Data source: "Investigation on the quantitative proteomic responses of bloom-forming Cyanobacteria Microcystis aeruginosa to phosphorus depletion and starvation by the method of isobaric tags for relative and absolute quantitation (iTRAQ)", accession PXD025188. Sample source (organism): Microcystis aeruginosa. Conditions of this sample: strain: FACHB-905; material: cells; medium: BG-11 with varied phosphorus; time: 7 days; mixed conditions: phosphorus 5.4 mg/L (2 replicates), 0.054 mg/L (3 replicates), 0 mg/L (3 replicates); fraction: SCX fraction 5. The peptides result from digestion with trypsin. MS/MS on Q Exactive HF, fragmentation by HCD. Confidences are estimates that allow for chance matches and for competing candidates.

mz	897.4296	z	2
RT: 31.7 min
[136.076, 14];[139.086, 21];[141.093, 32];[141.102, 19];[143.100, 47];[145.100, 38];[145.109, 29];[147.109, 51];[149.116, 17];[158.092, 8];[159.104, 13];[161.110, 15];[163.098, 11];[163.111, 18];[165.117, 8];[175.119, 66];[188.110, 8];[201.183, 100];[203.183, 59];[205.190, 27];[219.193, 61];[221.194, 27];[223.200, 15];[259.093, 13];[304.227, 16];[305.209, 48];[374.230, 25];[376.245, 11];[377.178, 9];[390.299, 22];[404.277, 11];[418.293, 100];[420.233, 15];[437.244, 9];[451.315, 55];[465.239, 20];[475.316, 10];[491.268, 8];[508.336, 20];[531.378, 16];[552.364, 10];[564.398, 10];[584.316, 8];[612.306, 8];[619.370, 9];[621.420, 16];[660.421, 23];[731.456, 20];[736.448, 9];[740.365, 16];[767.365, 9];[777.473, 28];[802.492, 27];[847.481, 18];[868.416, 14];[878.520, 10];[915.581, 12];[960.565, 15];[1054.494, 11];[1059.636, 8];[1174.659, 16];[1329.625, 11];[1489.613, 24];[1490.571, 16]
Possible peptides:
* [+304.2054]-C[+57.0215]FQWTYNISDR, 90%
Mods: an iTRAQ 8-plex tag on the N-terminus and carbamidomethylation on C1
Calculated mass: 1792.8510 Da
Error: -3.5 ppm
Protein: Chaperon-like protein for quinone binding in photosystem II (MAE_06730, B0JPI4)
Organism: Microcystis aeruginosa
Precursor neutral mass: 1792.845 Da
Stretches of unproven order: Y6-I8, S9-D10
Identified fragments: 136.076: imm(Y); 158.092: y1-NH3; 175.119: y1; 377.178: y3; 437.244: a1; 465.239: b1; 584.316: a2; 612.306: b2; 740.365: b3; 767.365: y6; 868.416: y7; 1054.494: y8; 1329.625: y10